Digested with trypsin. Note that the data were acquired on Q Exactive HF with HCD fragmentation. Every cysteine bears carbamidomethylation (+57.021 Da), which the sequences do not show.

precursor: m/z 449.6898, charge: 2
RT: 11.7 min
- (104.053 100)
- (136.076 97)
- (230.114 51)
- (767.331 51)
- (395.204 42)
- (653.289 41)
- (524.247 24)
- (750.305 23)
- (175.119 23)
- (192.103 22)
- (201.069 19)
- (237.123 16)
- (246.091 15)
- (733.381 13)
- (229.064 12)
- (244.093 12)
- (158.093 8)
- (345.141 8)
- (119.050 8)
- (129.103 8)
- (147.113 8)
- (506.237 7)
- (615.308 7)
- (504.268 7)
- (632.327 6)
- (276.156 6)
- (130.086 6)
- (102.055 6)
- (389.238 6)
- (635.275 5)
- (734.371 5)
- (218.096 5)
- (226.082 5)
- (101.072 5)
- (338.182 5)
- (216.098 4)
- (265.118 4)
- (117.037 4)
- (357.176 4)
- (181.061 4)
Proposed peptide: MNEEGYR (confidence 0.99)
Mods: none | Chemical formula: C36H55N11O14S | Theoretical neutral mass: 897.3651 Da | Mass error: -0.0 ppm | Share of listed intensity explained: 69% | Cleavages seen: 6 of 6 | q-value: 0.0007 | Order not fixed by the main ion series: none
Fragment assignments: 175.119: y1, 338.182: y2, 395.204: y3, 524.247: y4, 653.289: y5, 767.331: y6, 246.091: b2, 158.093: y1-NH3, 506.237: y4-H2O, 635.275: y5-H2O, 750.305: y6-NH3, 229.064: b2-NH3, 218.096: a2, 216.098: int(NE-CO), 226.082: int(NE-H2O), 244.093: int(NE), 102.055: E immonium, 104.053: M immonium, 136.076: Y immonium